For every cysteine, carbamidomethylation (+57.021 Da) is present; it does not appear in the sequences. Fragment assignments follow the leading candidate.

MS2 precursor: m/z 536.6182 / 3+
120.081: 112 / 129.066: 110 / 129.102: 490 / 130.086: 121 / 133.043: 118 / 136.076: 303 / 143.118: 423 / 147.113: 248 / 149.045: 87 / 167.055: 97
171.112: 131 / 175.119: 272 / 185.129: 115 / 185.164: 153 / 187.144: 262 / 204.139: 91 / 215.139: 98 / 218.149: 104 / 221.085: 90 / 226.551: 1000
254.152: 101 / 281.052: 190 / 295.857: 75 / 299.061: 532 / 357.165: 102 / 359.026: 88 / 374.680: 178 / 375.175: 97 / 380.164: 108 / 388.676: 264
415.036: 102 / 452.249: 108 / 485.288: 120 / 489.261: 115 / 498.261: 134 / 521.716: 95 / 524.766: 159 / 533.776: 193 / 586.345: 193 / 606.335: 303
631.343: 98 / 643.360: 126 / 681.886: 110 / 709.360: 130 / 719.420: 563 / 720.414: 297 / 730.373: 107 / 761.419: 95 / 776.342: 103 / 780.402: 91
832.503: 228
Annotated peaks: 175.119 [y1 +R] | 606.335 [y5] | 719.420 [y6 +L] | 832.503 [y7 +I] | 485.288 [y8++ +H] | 776.342 [b7] | 388.676 [b7++] | 380.164 [b7-NH3++] | 120.081 [immonium F]
Best candidate: NNHTATHILNFGLR
Probability correct: 0.90
Alternatives: none
PTMs: none | Molecular formula: C70H110N24O20 | Calculated monoisotopic mass: 1606.8328 Da | Mass error: -0.0 ppm | Backbone bonds with an ion: 5 of 13 | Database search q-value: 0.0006 | Precursor neutral mass: 1606.833 Da

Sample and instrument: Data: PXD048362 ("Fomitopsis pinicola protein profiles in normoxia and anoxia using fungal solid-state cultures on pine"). Source organism: Fomitopsis pinicola. The protease here was trypsin. Spectrometer: Orbitrap Exploris 480.